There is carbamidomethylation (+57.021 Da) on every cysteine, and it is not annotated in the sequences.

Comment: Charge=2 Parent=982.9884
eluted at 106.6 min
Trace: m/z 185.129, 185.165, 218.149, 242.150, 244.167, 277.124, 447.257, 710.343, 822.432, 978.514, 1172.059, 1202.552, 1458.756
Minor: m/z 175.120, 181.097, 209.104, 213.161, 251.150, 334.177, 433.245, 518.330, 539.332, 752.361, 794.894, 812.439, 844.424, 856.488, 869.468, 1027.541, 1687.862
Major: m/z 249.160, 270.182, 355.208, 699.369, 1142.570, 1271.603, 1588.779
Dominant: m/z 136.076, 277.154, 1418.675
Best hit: YLVGLFEDTNLCAIHAK selected as M+1 [0.90]
PTMs: only the fixed ones
Theoretical neutral mass: 1962.9873 Da
Intensity explained: 80%
Backbone bonds with an ion: 12 of 16
Observed mass: 1963.962 Da (M+1 peak)
Order not shown by the fragments: Y1-L2, T9-N10, A13-I14, A16-K17
Peak identities: 218.15 -> y2, 355.21 -> y3, 539.33 -> y5, 699.37 -> y6, 812.44 -> y7, 1027.54 -> y9, 1142.57 -> y10, 1271.60 -> y11, 1418.68 -> y12, 1588.78 -> y14, 794.89 -> y14(2+), 1687.86 -> y15, 844.42 -> y15(2+), 277.15 -> b2, 433.25 -> b4, 822.43 -> b7, 249.16 -> a2, 185.13 -> internal AI, 185.17 -> internal LV-CO, 209.10 -> internal HA, 213.16 -> internal LV, 251.15 -> internal IH, 270.18 -> internal LVG, 136.08 -> immonium Y

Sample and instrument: This sample is of Homo sapiens origin. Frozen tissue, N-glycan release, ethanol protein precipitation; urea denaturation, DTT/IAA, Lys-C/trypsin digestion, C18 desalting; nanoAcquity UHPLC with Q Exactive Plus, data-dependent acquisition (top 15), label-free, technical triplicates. These are HCD spectra.